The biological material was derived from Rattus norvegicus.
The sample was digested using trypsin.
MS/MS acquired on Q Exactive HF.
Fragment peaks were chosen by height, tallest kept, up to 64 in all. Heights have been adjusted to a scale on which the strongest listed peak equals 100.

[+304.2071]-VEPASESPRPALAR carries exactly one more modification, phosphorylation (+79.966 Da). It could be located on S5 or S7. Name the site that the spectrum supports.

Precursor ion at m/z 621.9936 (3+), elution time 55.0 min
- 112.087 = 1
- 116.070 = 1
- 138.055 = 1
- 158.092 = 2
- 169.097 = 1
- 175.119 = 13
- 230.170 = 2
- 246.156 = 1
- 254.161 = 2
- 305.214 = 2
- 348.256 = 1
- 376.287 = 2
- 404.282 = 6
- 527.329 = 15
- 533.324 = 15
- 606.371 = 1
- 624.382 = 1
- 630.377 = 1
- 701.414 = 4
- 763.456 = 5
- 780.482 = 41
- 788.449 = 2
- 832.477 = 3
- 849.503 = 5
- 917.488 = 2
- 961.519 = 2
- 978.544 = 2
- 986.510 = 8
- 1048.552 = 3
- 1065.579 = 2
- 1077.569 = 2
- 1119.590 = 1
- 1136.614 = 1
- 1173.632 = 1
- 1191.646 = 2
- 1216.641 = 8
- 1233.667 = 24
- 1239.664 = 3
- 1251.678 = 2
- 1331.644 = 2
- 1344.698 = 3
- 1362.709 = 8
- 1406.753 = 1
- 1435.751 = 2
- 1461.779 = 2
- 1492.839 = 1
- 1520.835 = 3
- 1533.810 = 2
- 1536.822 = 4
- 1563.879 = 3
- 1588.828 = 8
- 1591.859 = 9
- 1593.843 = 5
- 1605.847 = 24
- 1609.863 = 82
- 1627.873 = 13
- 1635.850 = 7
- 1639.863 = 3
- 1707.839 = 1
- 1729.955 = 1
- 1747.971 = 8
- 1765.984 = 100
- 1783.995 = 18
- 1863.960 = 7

The ions b5 at 788.449 and b6 at 917.488 fit S7 and not S5. The modification is on S7: [+304.2071]-VEPASES[+79.9663]PRPALAR.

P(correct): 0.99
Ion assignments: 175.119 y1 | 246.156 y2 | 527.329 y5 | 780.482 y7 | 1331.644 y12 | 404.282 b1 | 533.324 b2 | 630.377 b3 | 701.414 b4 | 788.449 b5 | 917.488 b6 | 158.092 y1-NH3 | 763.456 y7-NH3 | 849.503 y8-H3PO4 | 978.544 y9-H3PO4 | 1065.579 y10-H3PO4 | 1136.614 y11-H3PO4 | 1233.667 y12-H3PO4 | 1362.709 y13-H3PO4 | 986.510 b7-H3PO4 | 1239.664 b9-H3PO4 | 1520.835 b12-H3PO4 | 376.287 a1 | 1863.960 precursor | 606.371 int. PRPALA | 112.087 imm R-NH3 | 305.214 whole tag